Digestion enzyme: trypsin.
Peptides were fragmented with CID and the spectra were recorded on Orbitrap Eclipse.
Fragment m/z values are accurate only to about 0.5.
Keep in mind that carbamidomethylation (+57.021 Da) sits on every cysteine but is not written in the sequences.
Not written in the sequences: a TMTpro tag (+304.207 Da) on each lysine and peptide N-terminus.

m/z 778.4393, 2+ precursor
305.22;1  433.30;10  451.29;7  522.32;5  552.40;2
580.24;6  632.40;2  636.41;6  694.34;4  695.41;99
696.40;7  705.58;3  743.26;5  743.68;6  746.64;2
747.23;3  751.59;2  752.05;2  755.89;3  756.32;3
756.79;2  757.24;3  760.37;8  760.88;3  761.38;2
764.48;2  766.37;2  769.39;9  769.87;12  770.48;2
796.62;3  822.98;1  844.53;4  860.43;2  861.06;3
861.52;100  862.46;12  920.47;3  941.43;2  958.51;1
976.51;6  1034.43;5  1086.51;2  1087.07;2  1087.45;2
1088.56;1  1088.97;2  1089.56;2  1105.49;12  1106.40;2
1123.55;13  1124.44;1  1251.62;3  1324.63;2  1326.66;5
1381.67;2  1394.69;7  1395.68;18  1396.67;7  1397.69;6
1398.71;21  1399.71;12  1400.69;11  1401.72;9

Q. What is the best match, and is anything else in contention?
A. QFDPQNAK (near certain, 99%)

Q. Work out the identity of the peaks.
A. 451.29 is y1+ | 522.32 is y2+ | 636.41 is y3+ | 861.52 is y5+ | 976.51 is y6+ | 1123.55 is y7+ | 580.24 is b2+ | 695.41 is b3+ | 920.47 is b5+ | 1034.43 is b6+ | 1105.49 is b7+ | 844.53 is y5-NH3+ | 958.51 is y6-H2O+ | 552.40 is a2+ | 433.30 is b1+ or y1-H2O+ | 769.39 is parent-H2O++ | 696.40 is b3+ 13C | 862.46 is y5+ 13C | 1106.40 is b7+ 13C | 1124.44 is y7+ 13C

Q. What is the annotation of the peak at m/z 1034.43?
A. The identity of the m/z 1034.43 peak is b6+: the first 6 residues (QFDPQN), charge 1+.

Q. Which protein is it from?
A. methylmalonyl-CoA mutase (KY5_0406, A0A291Q1Q7), residues 317 to 324.

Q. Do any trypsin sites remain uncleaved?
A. Zero missed sites.